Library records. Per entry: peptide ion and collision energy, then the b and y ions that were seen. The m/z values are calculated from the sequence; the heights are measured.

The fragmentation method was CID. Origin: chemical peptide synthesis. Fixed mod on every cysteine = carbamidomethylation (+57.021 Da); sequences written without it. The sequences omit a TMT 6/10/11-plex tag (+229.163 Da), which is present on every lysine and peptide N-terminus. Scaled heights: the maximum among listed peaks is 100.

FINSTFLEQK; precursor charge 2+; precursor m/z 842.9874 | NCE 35
(376.276,43) [y1]  (377.239,77) [b1]  (490.323,48) [b2]  (504.334,75) [y2]  (604.366,53) [b3]  (633.377,58) [y3]
(691.398,32) [b4]  (746.461,55) [y4]  (792.445,40) [b5]  (893.529,56) [y5]  (939.514,50) [b6]  (994.577,39) [y6]
(1052.598,53) [b7]  (1081.609,56) [y7]  (1181.640,82) [b8]  (1195.652,100) [y8]  (1308.736,62) [y9]  (1309.699,55) [b9]

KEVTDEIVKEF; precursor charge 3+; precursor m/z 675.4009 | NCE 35
(294.218,2) [b1++]  (358.739,17) [b2++]  (408.273,10) [b3++]  (458.797,7) [b4++]  (516.310,100) [b5++]  (580.832,55) [b6++]
(587.428,2) [b1]  (605.332,1) [y8++]  (637.374,34) [b7++]  (652.387,20) [y3]  (654.866,1) [y9++]  (686.908,10) [b8++]
(716.471,1) [b2]  (751.455,22) [y4]  (815.539,2) [b3]  (864.539,10) [y5]  (865.537,6) [b9++]  (916.587,1) [b4]
(993.582,23) [y6]  (1031.614,3) [b5]  (1108.609,3) [y7]  (1160.656,2) [b6]  (1209.656,5) [y8]  (1273.740,2) [b7]
(1308.725,2) [y9]  (1372.809,2) [b8]

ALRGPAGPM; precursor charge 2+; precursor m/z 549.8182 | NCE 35
(247.111,26) [y2]  (301.207,8) [b1]  (304.133,13) [y3]  (314.211,3) [b4++]  (343.176,10) [y7++]  (362.737,5) [b5++]
(375.170,3) [y4]  (398.256,15) [b6++]  (399.718,3) [y8++]  (414.291,11) [b2]  (426.766,19) [b7++]  (472.222,13) [y5]
(475.293,32) [b8++]  (529.244,100) [y6]  (570.393,13) [b3]  (627.414,6) [b4]  (685.345,6) [y7]  (795.504,8) [b6]
(798.429,11) [y8]  (852.525,13) [b7]

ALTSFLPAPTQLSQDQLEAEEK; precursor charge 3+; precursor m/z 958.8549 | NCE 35
(301.207,1) [b1]  (376.276,26) [y1]  (414.291,3) [b2]  (474.266,2) [y6++]  (505.318,27) [y2]  (515.339,3) [b3]
(595.809,1) [y8++]  (602.371,4) [b4]  (634.361,22) [y3]  (659.838,1) [y9++]  (703.354,10) [y10++]  (705.398,33) [y4]
(749.440,24) [b5]  (759.896,5) [y11++]  (823.925,1) [y12++]  (834.441,37) [y5]  (862.524,100) [b6]  (874.449,3) [y13++]
(922.976,52) [y14++]  (947.525,12) [y6]  (1007.021,58) [y16++]  (1030.613,60) [b8]  (1063.562,12) [y17++]  (1075.583,5) [y7]
(1127.666,3) [b9]  (1180.613,5) [y19++]  (1190.610,16) [y8]  (1228.714,7) [b10]  (1231.137,1) [y20++]  (1287.679,2) [y21++]
(1318.669,4) [y9]  (1356.772,8) [b11]  (1405.701,11) [y10]  (1469.857,16) [b12]  (1518.785,2) [y11]  (1556.889,3) [b13]
(1684.947,2) [b14]  (1799.974,2) [b15]

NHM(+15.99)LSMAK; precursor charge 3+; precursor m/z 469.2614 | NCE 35
(241.140,7) [b2++]  (289.680,2) [y3++]  (314.657,70) [b3++]  (333.196,1) [y4++]  (344.213,3) [b1]  (371.199,61) [b4++]
(376.276,32) [y1]  (389.738,2) [y5++]  (414.715,58) [b5++]  (447.313,100) [y2]  (463.256,36) [y6++]  (480.236,10) [b6++]
(481.272,24) [b2]  (515.754,19) [b7++]  (531.786,1) [y7++]  (578.353,45) [y3]  (628.307,3) [b3]  (665.385,46) [y4]
(778.469,9) [y5]

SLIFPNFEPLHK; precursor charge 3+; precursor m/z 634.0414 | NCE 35
(257.171,44) [y2++]  (313.713,9) [y3++]  (317.202,2) [b1]  (362.239,84) [y4++]  (376.276,44) [y1]  (426.761,4) [y5++]
(430.286,6) [b2]  (500.295,11) [y6++]  (513.335,52) [y2]  (543.370,29) [b3]  (605.843,29) [y8++]  (626.419,8) [y3]
(679.377,7) [y9++]  (690.439,90) [b4]  (723.471,100) [y4]  (735.919,3) [y10++]  (762.924,10) [b11++]  (792.461,3) [y11++]
(852.514,7) [y5]  (901.534,30) [b6]  (999.582,3) [y6]  (1048.603,8) [b7]  (1113.625,2) [y7]  (1177.646,46) [b8]
(1210.678,2) [y8]  (1387.782,6) [b10]

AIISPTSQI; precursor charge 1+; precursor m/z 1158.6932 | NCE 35
(414.291,43) [b2]  (527.375,70) [b3]  (545.293,17) [y5]  (614.407,100) [b4]  (632.325,10) [y6]  (711.460,1) [b5]
(745.409,2) [y7]  (812.508,23) [b6]  (858.493,4) [y8]  (899.540,30) [b7]  (1027.599,73) [b8]